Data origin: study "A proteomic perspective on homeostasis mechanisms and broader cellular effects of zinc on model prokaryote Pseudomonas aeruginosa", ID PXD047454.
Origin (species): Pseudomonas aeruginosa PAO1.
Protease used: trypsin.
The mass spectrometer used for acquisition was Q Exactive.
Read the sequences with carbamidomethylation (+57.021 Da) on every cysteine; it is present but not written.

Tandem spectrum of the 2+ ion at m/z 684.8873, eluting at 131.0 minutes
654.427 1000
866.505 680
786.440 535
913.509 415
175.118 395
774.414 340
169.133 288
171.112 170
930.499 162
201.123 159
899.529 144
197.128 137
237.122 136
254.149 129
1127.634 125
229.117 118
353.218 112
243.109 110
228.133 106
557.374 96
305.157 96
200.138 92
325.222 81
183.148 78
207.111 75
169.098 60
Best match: VAAGGFPDPAVIVR, probability 0.90
Modified residues: none; Theoretical neutral mass: 1367.7561 Da; Precursor mass error: +2.9 ppm; Matched intensity: 41%; Bonds covered: 5 of 13; Source protein: XdhC family protein (PA4618, Q9HVH3); Observed mass: 1367.760 Da; Order not shown by the fragments: V1-A2, A3-F6, P7-D8, A10-V13
Peak assignments: int PA at 169.098 | b2 at 171.112 | y1 at 175.118 | y5 at 557.374 | y6 at 654.427 | y8 at 866.505